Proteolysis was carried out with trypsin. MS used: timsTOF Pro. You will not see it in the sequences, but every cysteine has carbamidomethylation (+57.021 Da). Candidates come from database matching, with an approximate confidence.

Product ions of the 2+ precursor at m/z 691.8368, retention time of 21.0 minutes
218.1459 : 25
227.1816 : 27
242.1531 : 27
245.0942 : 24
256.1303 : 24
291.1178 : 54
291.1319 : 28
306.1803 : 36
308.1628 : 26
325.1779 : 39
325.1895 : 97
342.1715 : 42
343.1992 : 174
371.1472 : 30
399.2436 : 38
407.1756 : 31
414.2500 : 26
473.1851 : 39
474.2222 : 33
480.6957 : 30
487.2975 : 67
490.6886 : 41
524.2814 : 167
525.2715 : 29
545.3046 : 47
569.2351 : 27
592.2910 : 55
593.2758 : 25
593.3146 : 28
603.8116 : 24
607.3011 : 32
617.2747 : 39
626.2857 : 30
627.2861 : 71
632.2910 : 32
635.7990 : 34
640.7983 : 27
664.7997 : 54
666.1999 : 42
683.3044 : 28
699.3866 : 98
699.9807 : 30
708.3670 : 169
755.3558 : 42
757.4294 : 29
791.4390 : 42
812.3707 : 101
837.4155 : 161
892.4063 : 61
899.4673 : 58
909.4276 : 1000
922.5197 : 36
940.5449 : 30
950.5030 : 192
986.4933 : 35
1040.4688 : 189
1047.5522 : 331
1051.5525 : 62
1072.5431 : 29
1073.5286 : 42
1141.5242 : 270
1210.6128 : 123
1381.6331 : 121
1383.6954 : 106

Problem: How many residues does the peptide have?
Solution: 12 residues long.

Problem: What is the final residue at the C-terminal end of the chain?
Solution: The residue is arginine (R).

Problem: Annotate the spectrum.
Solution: {"242.1531": "b2", "325.1895": "b3-H2O", "343.1992": "b3", "592.2910": "y5", "626.2857": "y11-H2O(2+)", "755.3558": "y6", "812.3707": "y7", "892.4063": "y8-NH3", "909.4276": "y8", "1040.4688": "y9", "1141.5242": "y10"}

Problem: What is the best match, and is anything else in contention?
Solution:
#1 IQTMPGYANTMR [0.99]
Likely interfering peptide: GNYPLEYEQLR [z=2] - y4 545.3046, y5 708.3670, y6 837.4155, y7 950.5030, y8 1047.5522, y9 1210.6128